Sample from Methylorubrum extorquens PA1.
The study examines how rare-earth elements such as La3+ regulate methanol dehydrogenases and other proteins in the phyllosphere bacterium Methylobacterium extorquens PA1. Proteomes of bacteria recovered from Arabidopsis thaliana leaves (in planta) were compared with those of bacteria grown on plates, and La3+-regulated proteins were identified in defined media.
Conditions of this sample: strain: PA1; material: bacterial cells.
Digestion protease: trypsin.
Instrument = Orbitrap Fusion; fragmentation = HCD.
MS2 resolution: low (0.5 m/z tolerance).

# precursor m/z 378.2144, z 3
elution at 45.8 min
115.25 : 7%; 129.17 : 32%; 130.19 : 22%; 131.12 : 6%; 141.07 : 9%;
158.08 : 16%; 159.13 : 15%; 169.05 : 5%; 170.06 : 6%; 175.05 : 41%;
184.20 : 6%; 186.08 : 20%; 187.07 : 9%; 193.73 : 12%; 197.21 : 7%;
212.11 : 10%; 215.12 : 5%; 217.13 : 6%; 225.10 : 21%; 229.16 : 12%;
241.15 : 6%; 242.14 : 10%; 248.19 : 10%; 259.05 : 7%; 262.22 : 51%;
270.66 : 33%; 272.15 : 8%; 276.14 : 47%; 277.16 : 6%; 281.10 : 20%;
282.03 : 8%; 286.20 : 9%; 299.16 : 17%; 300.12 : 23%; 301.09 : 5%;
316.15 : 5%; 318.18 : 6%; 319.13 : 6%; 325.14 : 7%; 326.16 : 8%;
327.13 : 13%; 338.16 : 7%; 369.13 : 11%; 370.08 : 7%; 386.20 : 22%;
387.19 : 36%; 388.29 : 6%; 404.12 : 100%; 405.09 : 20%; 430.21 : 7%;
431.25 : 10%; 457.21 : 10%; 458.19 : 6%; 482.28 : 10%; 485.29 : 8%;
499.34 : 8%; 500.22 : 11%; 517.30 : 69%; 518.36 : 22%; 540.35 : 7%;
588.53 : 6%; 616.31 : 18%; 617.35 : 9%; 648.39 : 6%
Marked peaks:
y1: 175.05
y2: 276.14
y3: 404.12
y4: 517.30
y5: 648.39
b2: 186.08
b3: 299.16
b4: 485.29
b5: 616.31
y3-H2O: 386.20
y3-NH3: 387.19
y4-NH3: 500.22
b2-NH3: 169.05
a2 or y1-NH3: 158.08
y3-NH3 iso1: 388.29
y3 iso1: 405.09
y4 iso1: 518.36
b5 iso1: 617.35
Best match: GKLWMLQTR
How sure: firm, 99%
Modifications: none
Chemical formula: C51H85N15O12S
Theoretical neutral mass: 1131.6223 Da
Intensity explained: 48%
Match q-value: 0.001
Residues the ladder does not order: G1-K2